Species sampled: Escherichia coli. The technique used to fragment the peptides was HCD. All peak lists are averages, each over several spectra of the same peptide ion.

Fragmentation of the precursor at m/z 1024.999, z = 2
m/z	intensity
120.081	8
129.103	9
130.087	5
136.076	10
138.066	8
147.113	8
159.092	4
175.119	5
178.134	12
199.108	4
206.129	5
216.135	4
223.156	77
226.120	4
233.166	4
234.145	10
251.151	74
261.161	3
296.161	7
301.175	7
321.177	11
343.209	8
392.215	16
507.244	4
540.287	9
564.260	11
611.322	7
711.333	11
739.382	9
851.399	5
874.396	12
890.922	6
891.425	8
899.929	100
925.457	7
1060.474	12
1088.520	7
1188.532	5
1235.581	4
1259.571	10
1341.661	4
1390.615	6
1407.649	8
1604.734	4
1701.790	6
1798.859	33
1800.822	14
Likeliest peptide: HLPPTLMAQWYFGDASSK, probability 99%
Modified residues: none; Chemical formula: C95H137N23O26S; Intensity explained: 82%; Backbone bonds with an ion: 15 of 17; Taxon: Escherichia coli
Peak annotations:
y1	147.113
y2	234.145
y3	321.177
y4	392.215
y5	507.244
y6	564.260
y7	711.333
y8	874.396
y9	1060.474
y10	1188.532
y11	1259.571
y12	1390.615
y14	1604.734
y15	1701.790
y15(2+)	851.399
y16	1798.859
y16(2+)	899.929
b2	251.151
y1-18	129.103
y1-17	130.087
y2-18	216.135
y16-18(2+)	890.922
y16-17(2+)	891.425
a2	223.156
internal PT	199.108
internal PPT	296.161
internal PPTLM	540.287
internal PPTLMA	611.322
immonium F	120.081
immonium Y	136.076
immonium W	159.092